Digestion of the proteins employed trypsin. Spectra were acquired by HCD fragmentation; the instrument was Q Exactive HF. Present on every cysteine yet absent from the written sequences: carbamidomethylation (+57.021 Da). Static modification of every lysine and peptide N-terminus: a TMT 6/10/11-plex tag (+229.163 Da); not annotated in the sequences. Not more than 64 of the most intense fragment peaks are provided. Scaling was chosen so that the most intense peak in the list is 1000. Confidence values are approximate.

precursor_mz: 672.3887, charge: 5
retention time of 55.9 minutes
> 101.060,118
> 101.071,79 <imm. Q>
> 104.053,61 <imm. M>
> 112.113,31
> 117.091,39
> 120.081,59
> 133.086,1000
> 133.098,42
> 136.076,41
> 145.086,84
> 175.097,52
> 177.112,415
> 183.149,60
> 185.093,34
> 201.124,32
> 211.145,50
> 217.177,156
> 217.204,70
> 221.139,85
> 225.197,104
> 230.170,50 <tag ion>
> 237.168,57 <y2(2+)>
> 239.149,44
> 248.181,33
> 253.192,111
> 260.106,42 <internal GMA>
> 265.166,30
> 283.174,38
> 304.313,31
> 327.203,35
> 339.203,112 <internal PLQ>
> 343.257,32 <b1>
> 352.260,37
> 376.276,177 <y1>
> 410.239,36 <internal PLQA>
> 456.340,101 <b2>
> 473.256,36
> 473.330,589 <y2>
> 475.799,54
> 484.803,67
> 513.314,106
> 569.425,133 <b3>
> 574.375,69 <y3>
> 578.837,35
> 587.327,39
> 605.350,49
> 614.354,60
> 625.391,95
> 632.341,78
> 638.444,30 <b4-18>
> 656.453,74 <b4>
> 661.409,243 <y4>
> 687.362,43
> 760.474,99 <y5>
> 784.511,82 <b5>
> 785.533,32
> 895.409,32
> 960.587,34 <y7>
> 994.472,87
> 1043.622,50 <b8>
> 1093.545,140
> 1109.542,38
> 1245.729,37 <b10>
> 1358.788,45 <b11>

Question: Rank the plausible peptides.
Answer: ILLSQTTGMAIPLQASSLDDISLVSTPK
Estimated probability: 0.99
Next best: none

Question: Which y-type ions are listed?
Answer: y1, y2, y3, y4, y5 and y7.

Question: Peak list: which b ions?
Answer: b1, b2, b3, b4, b5, b8, b10 and b11.